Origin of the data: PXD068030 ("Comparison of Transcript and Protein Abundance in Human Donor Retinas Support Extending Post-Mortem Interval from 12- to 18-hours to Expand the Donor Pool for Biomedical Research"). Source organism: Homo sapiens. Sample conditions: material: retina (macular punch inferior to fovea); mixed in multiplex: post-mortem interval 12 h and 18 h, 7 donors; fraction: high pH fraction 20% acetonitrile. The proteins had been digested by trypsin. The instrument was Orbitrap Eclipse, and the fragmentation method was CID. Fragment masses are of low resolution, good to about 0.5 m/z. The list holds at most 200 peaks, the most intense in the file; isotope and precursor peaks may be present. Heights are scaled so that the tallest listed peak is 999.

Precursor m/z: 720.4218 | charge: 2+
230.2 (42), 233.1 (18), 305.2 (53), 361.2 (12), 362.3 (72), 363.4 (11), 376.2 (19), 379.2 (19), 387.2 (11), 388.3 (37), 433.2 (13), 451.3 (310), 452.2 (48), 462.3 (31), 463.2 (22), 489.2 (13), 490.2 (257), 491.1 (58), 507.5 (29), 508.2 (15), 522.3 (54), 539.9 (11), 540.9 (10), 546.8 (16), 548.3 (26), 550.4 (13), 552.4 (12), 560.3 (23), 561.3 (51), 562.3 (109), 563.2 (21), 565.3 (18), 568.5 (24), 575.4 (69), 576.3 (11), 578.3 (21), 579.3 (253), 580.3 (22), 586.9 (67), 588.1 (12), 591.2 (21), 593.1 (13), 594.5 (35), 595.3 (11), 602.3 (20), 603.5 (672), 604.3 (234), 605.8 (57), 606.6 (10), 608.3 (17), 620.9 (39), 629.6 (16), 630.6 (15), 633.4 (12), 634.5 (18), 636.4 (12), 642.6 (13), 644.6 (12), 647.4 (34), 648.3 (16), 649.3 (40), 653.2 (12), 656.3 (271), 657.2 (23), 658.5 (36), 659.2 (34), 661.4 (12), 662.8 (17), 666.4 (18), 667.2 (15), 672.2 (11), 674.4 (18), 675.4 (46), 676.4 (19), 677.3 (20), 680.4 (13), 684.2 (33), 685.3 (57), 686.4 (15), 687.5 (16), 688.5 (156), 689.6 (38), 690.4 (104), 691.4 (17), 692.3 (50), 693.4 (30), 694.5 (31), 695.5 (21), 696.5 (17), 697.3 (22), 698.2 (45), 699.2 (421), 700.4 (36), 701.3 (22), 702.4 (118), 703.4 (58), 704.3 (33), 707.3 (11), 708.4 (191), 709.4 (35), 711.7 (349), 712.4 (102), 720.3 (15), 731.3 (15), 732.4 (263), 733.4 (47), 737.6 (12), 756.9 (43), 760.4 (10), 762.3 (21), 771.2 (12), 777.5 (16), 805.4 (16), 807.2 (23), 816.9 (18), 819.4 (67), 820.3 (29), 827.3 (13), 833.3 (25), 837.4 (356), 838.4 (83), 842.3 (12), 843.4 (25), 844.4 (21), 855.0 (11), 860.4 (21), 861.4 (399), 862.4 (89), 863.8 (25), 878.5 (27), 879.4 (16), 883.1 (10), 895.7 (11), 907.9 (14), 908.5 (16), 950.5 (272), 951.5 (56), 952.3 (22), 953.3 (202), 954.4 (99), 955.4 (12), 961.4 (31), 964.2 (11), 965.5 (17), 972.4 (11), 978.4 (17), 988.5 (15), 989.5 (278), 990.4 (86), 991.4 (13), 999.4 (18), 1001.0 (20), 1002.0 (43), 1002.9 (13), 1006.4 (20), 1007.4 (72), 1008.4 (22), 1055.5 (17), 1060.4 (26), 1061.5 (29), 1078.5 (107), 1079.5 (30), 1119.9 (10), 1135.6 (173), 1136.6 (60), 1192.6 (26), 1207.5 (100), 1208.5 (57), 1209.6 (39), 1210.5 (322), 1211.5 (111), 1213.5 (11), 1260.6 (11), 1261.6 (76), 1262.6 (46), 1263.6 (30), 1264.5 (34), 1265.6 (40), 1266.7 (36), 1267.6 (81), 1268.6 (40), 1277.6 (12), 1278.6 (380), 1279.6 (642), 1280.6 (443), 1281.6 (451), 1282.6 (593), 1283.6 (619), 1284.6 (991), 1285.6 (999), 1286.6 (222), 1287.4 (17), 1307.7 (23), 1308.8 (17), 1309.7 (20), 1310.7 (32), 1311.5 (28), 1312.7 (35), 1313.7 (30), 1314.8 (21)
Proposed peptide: [TMTpro]-GQIEEQK[TMTpro]
P(correct): 99%
PTMs: a TMTpro tag on the N-terminus and a TMTpro tag on K7; Mass error: +0.9 ppm; Intensity explained: 31%; Bonds covered: 6 of 6; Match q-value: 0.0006; From protein: Pre-mRNA-processing factor 6 (PRPF6, O94906); Protein positions: 716-722; Protein's organism: Homo sapiens; Measured neutral mass: 1438.829 Da
Explained peaks: y1 451.3, y2 579.3, y3 708.4, y4 837.4, y5 950.5, y6 1078.5, b1 362.3, b2 490.2, b3 603.5, b4 732.4, b5 861.4, b6 989.5, y2-H2O 561.3, y2-NH3 562.3, y3-H2O 690.4, y4-H2O 819.4, y6-NH3 1061.5, b5-H2O 843.4, a2 462.3, a3 575.4, prec-H2O^2+ 711.7, prec-NH3^2+ 712.4, b1 13C 363.4, y1 13C 452.2, b2 13C 491.1, y2-NH3 13C 563.2, y2 13C 580.3, y3 13C 709.4, b4 13C 733.4, y4 13C 838.4, b5 13C 862.4, y5 13C 951.5, b6 13C 990.4, y6 13C 1079.5